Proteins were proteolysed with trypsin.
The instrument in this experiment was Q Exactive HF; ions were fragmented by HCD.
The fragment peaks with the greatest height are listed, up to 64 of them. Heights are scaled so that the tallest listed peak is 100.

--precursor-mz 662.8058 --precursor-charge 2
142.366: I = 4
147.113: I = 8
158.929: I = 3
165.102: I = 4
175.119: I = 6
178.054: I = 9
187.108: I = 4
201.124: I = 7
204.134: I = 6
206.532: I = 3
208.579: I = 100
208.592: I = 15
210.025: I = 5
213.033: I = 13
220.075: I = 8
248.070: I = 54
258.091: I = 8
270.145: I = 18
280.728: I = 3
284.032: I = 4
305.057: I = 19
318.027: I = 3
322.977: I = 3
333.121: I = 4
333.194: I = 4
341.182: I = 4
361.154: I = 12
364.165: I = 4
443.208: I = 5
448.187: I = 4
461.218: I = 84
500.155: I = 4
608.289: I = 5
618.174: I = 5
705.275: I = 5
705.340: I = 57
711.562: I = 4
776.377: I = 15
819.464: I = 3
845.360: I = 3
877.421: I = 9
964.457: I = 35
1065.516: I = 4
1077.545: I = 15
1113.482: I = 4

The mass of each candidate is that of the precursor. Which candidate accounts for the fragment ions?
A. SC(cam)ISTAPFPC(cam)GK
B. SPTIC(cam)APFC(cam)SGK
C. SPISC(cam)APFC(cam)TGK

The answer is A. The number of matched b and y ions is 13 for A, 2 for B and 2 for C.

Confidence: confident, 99%
Fragment assignments:
  147.11 y(1)
  187.11 y(2)-NH3
  201.12 internal IS
  204.13 y(2)
  220.08 a(2)
  248.07 b(2)
  258.09 internal PC(cam)
  270.15 internal TAP
  361.15 b(3)
  364.17 y(3)
  443.21 y(4)-H2O
  448.19 b(4)
  461.22 y(4)
  608.29 y(5)
  705.34 y(6)
  776.38 y(7)
  877.42 y(8)
  964.46 y(9)
  1077.55 y(10)